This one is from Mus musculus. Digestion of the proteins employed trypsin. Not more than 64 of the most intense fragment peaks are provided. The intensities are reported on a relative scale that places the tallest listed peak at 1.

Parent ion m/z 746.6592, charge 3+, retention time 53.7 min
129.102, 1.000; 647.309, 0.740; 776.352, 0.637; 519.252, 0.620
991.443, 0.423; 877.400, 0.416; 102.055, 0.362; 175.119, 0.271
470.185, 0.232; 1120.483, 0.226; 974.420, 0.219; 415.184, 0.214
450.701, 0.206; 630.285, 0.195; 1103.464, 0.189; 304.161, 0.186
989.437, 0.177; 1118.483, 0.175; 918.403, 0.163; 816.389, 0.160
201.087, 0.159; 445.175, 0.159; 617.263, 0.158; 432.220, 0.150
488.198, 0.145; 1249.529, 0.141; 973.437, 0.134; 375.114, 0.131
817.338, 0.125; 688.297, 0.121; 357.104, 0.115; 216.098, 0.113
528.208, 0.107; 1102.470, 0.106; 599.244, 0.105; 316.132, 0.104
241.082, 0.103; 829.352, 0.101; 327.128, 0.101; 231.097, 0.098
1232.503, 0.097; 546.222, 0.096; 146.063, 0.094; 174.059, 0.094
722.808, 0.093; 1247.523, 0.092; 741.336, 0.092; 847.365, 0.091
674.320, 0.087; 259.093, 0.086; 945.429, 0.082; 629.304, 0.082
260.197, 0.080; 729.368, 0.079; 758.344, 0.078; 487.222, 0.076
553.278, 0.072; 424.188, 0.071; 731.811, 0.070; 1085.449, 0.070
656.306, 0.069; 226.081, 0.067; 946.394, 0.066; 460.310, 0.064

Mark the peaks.
y1 +R 175.12
y2 +E 304.16
y3 +Q 432.22
y4 +S 519.25
y5 +Q 647.31
y6 +E 776.35
y7 +T 877.40
y8 +N 991.44
y9 +E 1120.48
y10 +E 1249.53
b1 +(ac)-M 174.06
b7 847.37
b7²⁺ 424.19
b8 +A 918.40
b9 +A 989.44
b10 +E 1118.48
b11 +E 1247.52
b13²⁺ +NT 731.81
y5-H2O 629.30
y5-NH3 630.29
y6-H2O 758.34
y8-H2O 973.44
y8-NH3 974.42
y8-H2O²⁺ 487.22
y9-H2O 1102.47
y9-NH3 1103.46
y10-NH3 1232.50
b5-CH4SO 553.28
b7-H2O 829.35
b7-H2O²⁺ 415.18
b8-H2O²⁺ 450.70
b13-H2O²⁺ 722.81
a1 146.06
internal AE 201.09
internal NT 216.10
internal ET 231.10
internal EE-H2O 241.08
internal EE 259.09
internal PAM(ox) 316.13
internal PAM(ox)E 445.18
internal PAM(ox)ET 546.22
internal PAM(ox)ETA 617.26
imm. E 102.06

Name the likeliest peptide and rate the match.
(ac)-MKPAM(ox)ETAAEENTEQSQER (85%); (ac)-M(ox)KPAMETAAEENTEQSQER (10%)
Localization is not certain.

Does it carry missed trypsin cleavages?
Zero missed sites.

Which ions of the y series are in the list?
y1, y2, y3, y4, y5, y6, y7, y8, y9 and y10.

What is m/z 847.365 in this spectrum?
The identity of the m/z 847.365 peak is b7: the first 7 residues (MKPAMET), charge 1+.